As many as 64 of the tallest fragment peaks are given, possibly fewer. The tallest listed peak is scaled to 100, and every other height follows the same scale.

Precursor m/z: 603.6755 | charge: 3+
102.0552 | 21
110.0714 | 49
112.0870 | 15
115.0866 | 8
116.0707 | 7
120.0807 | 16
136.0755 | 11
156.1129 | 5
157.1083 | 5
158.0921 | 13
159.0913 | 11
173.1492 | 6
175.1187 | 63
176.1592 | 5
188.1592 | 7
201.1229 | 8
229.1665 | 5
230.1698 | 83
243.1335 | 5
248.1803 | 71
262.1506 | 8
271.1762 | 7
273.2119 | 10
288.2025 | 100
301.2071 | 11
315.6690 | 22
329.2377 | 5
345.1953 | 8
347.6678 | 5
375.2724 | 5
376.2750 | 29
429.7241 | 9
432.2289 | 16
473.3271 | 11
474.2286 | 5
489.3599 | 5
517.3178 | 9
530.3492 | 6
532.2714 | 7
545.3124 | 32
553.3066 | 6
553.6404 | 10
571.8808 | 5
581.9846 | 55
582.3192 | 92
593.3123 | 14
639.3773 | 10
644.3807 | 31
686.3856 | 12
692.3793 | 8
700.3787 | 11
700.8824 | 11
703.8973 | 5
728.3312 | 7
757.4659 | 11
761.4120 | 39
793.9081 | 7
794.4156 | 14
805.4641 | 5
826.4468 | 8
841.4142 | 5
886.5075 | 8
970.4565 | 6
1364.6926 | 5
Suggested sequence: (tmt)-AYEVLK(tmt)DEDLR
Estimated probability: 99%
Other possibilities: none found
Molecular formula: C75[13C]8H135N17[15N]2O25 | Theoretical neutral mass: 1808.0086 Da | Error: -2.1 ppm | Matched intensity: 39% | Bonds covered: 8 of 10 | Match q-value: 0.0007 | Measured neutral mass: 1808.005 Da
Matched peaks:
175.1187: y1
288.2025: y2
532.2714: y4
301.2071: b1
593.3123: b3
692.3793: b4
805.4641: b5
639.3773: b7++
703.8973: b8++
761.4120: b9++
157.1083: y1-H2O
158.0921: y1-NH3
271.1762: y2-NH3
273.2119: a1
102.0552: E immonium
112.0870: R-NH3 immonium
136.0755: Y immonium
230.1698: tag ion

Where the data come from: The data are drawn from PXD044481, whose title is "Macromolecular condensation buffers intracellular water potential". Organism: Mus musculus. Sample conditions: material: primary lung fibroblasts; tmt channels: control, hypoosmotic, hyperosmotic, low temperature, high temperature (duplicates) mixed in one run. For digestion, trypsin was used. The spectra come from Q Exactive, and fragmentation was by HCD.